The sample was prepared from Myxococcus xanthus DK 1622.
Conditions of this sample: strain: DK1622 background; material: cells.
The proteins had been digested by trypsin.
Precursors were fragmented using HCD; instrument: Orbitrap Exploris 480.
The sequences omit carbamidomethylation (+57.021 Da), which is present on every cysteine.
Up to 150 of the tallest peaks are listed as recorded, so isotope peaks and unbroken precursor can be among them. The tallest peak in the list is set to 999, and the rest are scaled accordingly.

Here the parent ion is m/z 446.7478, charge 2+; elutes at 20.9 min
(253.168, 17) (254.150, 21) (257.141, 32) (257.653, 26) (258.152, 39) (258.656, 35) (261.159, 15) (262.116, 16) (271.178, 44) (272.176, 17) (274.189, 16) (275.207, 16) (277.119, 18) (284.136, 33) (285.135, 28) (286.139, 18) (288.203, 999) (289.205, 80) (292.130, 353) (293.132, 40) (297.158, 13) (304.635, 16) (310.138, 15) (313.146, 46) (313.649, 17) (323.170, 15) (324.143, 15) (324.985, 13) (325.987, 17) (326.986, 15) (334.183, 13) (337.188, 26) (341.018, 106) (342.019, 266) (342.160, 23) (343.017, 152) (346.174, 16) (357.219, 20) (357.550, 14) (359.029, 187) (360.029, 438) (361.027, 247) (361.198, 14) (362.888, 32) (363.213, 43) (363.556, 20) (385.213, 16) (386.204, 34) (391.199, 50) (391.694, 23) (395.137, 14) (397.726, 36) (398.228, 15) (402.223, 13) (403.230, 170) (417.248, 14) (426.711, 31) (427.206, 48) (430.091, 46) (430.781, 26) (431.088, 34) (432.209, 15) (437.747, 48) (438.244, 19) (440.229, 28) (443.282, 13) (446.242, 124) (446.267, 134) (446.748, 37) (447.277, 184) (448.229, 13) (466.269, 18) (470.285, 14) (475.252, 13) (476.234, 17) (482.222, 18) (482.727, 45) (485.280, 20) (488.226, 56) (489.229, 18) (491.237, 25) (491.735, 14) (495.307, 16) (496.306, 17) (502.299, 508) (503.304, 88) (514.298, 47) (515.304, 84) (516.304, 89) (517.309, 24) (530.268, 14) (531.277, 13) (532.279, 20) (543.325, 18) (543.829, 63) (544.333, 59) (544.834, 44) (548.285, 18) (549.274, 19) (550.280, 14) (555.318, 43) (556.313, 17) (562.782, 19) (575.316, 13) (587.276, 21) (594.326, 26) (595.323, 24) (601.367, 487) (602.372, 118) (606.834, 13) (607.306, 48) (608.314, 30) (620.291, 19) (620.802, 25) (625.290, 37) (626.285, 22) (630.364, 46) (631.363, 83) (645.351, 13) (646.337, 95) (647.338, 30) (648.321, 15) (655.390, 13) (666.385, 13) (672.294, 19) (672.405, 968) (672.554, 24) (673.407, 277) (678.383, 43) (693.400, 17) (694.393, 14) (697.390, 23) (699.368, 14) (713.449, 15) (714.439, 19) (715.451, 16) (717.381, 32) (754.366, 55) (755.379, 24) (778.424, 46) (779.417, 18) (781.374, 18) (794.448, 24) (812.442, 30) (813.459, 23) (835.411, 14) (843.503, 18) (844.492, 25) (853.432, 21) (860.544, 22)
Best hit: GYAVVDLR
Match confidence: 99%
Mods: none
Chemical formula: C40H65N11O12
Theoretical neutral mass: 891.4814 Da
Cleavages seen: 5 of 7
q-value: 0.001
From protein: DNA-binding response regulator, Fis family (MXAN_6224, Q1CZ18)
Residues: 53-60
Organism: Myxococcus xanthus
Order taken from the database: G1-Y2, L7-R8
Peaks accounted for: 271.178 = y2-NH3; 288.203 = y2; 289.205 = y2 iso1; 292.130 = b3; 293.132 = b3 iso1; 386.204 = y3-NH3; 391.199 = b4; 403.230 = y3; 437.747 = precursor-H2O²⁺; 446.748 = precursor²⁺; 502.299 = y4; 503.304 = y4 iso1; 601.367 = y5; 602.372 = y5 iso1; 672.405 = y6; 673.407 = y6 iso1